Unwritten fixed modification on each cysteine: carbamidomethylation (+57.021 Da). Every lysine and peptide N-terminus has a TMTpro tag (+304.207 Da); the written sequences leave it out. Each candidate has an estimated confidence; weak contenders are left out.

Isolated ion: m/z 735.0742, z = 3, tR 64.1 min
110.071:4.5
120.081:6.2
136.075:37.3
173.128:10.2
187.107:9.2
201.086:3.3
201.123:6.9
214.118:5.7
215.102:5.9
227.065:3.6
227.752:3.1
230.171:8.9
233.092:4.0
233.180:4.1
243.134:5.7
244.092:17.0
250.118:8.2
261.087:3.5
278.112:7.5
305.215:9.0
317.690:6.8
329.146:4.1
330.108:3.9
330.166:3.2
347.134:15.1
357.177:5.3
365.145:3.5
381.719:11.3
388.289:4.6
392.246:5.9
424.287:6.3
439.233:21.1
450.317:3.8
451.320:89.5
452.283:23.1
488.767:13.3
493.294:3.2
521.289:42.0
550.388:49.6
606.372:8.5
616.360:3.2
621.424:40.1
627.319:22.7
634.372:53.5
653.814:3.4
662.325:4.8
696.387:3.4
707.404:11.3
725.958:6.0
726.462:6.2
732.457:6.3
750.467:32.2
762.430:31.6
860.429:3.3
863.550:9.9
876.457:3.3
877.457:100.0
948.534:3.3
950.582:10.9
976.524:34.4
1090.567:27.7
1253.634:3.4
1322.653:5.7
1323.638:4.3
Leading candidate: SEIQDVNYSLEAVK
Confidence: 99%
PTMs: only the fixed ones
Formula: C85[13C]14H161N19[15N]4O32
Share of listed intensity explained: 79%
Backbone bonds with an ion: 13 of 13
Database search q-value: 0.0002
Protein match: E3 ubiquitin-protein ligase TRIM4 (TRIM4, Q9C037)
Neutral mass: 2202.201 Da
Residues the ladder does not order: none
Marked peaks: 451.320 is y1 | 550.388 is y2 | 621.424 is y3 | 750.467 is y4 | 863.550 is y5 | 950.582 is y6 | 392.246 is b1 | 521.289 is b2 | 634.372 is b3 | 762.430 is b4 | 877.457 is b5 | 976.524 is b6 | 1090.567 is b7 | 1253.634 is b8 | 732.457 is y4-18 | 616.360 is b3-18 | 860.429 is b5-17 | 1322.653 is b9-18 | 1323.638 is b9-17 | 493.294 is a2 | 606.372 is a3 | 948.534 is a6 | 173.128 is SL-28 internal | 187.107 is DV-28 internal | 201.086 is EA internal | 201.123 is SL internal | 214.118 is VN internal | 215.102 is DV internal | 243.134 is EI internal | 244.092 is QD internal | 250.118 is NY-28 internal | 278.112 is NY internal | 329.146 is DVN internal | 330.166 is SLE internal | 347.134 is NYS-18 internal | 357.177 is IQD internal | 365.145 is NYS internal | 136.075 is imm(Y) | 305.215 is tag ion

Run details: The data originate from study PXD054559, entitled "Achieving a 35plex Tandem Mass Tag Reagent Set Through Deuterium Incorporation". Sample species: Homo sapiens. The sample: material: cells. enzyme=trypsin. For these spectra the fragmentation method was HCD.